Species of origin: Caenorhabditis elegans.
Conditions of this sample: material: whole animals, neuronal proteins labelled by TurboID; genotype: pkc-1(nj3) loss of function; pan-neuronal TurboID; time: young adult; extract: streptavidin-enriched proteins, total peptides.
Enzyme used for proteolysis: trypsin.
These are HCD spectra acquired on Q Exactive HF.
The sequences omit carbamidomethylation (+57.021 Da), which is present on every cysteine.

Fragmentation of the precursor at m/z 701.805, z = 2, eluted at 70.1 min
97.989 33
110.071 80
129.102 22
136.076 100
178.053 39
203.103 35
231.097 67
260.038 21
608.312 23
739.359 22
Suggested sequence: TEAM(+15.99)NTMCSTLK
How sure: moderate
Competing matches: TEAMNTM(+15.99)CSTLK [very low]
Interpreted peaks, assuming the first:
- 231.097: b2
- 203.103: a2
- 608.312: y5
- 129.102: y1-H2O
- 739.359: y6